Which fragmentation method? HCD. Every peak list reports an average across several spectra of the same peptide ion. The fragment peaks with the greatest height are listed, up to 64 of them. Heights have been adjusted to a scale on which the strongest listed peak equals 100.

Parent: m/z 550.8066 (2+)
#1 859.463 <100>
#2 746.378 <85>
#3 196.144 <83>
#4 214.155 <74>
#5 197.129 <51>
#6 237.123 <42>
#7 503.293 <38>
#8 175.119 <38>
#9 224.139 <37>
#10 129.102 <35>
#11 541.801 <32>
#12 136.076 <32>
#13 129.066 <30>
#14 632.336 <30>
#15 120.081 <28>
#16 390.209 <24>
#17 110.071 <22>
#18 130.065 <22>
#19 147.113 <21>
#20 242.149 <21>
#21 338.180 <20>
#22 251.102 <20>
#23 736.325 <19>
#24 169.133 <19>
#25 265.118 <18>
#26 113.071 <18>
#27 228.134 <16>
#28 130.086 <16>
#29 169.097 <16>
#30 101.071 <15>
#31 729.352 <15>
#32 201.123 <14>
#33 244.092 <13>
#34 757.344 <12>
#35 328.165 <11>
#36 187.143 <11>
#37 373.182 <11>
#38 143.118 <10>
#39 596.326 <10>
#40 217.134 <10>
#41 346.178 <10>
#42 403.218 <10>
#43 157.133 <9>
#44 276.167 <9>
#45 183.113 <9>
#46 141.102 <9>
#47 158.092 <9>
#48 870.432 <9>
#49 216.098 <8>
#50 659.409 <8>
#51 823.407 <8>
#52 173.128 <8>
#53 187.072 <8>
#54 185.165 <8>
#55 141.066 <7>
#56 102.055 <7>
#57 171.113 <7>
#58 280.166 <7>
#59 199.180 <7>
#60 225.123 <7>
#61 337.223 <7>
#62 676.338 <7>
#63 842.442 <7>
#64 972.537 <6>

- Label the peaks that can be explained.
  175.119 -> y1 +R | 276.167 -> y2 +T | 390.209 -> y3 +N | 503.293 -> y4 +I | 632.336 -> y5 +E | 746.378 -> y6 +N | 859.463 -> y7 +I | 242.149 -> b2 +QI | 158.092 -> y1-NH3 | 373.182 -> y3-NH3 | 729.352 -> y6-NH3 | 842.442 -> y7-NH3 | 224.139 -> b2-H2O | 225.123 -> b2-NH3 | 337.223 -> b3-H2O | 101.071 -> a1 | 214.155 -> a2 | 541.801 -> precursor-H2O^2 | 216.098 -> internal-NT | 228.134 -> internal-IN | 244.092 -> internal-NE | 102.055 -> E immonium

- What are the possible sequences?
  QIINEINTR (0.99)